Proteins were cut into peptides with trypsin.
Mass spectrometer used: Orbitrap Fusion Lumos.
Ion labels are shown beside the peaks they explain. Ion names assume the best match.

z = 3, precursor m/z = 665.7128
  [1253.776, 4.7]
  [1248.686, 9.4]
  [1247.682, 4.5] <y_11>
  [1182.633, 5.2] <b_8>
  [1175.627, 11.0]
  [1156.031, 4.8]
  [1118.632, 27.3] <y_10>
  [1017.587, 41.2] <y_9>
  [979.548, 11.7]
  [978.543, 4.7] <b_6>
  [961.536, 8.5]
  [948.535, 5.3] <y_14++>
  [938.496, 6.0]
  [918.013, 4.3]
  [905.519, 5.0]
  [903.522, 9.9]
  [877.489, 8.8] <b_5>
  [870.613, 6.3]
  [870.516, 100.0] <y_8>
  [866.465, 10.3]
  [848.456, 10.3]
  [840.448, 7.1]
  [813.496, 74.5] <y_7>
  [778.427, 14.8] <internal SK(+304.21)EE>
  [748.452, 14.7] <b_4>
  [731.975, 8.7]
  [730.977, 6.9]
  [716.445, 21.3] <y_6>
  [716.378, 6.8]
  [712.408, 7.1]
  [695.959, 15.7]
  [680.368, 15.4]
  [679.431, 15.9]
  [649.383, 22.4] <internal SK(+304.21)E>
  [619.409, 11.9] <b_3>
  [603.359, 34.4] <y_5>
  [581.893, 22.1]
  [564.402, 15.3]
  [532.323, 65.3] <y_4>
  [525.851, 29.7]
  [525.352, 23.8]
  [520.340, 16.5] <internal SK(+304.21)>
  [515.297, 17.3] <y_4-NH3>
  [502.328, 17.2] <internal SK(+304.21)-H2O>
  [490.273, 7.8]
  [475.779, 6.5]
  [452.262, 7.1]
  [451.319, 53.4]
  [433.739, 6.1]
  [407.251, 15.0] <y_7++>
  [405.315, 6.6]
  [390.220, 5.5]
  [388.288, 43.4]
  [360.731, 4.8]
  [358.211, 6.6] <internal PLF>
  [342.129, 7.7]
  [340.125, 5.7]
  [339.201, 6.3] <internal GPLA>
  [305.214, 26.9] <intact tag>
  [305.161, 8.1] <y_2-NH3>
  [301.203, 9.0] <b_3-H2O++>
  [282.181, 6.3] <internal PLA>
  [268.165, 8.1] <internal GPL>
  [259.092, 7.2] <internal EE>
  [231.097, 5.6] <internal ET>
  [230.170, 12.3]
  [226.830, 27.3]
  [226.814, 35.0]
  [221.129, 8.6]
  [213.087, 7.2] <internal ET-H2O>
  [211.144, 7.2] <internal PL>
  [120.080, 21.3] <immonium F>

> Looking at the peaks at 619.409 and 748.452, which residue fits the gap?
The observed gap, 129.043, agrees with the residue mass of glutamate (E), 129.043.

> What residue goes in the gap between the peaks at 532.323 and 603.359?
Delta = 71.036; match: alanine (A) (residue mass 71.037).

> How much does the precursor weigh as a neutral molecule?
Evaluating 3 × (m/z − 1.00728) gives 1994.117 Da.

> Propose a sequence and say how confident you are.
* VSK(+304.21)EETFGPLAPLFR (confident)

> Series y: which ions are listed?
y4, y5, y6, y7, y8, y9, y10, y11 and y14.

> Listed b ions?
b3, b4, b5, b6 and b8.

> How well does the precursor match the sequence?
m/z calculated: 665.7127. Resulting error: +0.2 ppm.

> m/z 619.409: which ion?
That peak, m/z 619.409, is b_3: the first 3 residues (VSK), charge 1+.